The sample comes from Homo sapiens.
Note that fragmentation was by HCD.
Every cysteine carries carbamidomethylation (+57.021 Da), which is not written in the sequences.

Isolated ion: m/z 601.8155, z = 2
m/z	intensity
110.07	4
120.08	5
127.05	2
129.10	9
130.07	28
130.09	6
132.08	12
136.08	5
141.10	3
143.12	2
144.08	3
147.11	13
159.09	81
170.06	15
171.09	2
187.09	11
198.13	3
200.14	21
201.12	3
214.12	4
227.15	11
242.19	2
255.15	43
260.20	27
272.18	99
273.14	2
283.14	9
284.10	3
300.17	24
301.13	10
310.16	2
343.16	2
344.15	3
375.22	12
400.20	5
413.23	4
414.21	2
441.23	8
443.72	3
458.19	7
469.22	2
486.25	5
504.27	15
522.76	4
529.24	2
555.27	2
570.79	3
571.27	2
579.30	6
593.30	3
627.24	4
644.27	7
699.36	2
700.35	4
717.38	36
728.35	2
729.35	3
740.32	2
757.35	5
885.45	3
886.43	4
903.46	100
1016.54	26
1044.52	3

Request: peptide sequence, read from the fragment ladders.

In neutral form, the 2+ precursor at m/z 601.8155 has a mass of 1201.616 Da.

y series, C-terminal end first, starting from the mass of water plus a proton (19.018):
y1 147.11: +128.09 = K
y2 260.20: +113.09 = L/I
y3 375.22: +115.02 = D
y4 504.27: +129.05 = E
y6 717.38: +213.11 = possibly G + R, or N + V
y7 903.46: +186.08 = W
y8 1016.54: +113.08 = L/I
MH+ exceeds the last y ion by 186.08, corresponding to W

Starting from a proton (1.007), the b series reads from the N-terminus:
b2 300.17: +299.16 = possibly L/I + W
b3 486.25: +186.08 = W
b5 699.36: +213.11 = possibly G + R, or N + V

That gives WLW[213.11 Da]EDLK; these steps do not settle the rest. Each L may be isoleucine.

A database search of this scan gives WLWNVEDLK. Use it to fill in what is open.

213.11 Da is NV, whose residues add up to 213.111.
Calculated mass 1201.613 Da; observed 1201.616 Da.

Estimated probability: 99%
Explained peaks:
- y1, 147.11
- y2, 260.20
- y3, 375.22
- y4, 504.27
- y6, 717.38
- y7, 903.46
- y8, 1016.54
- b2, 300.17
- b3, 486.25
- b5, 699.36
- y1-H2O, 129.10
- y1-NH3, 130.09
- y2-H2O, 242.19
- y6-NH3, 700.35
- y7-H2O, 885.45
- y7-NH3, 886.43
- y7-NH3(2+), 443.72
- a2, 272.18
- precursor-NH3(2+), 593.30
- internal NV, 214.12
- internal WN-CO, 273.14
- internal WN, 301.13
- internal NVE, 343.16
- internal VED, 344.15
- internal WNV, 400.20
- internal LWN, 414.21
- internal NVED, 458.19
- internal WNVE, 529.24
- imm(W), 159.09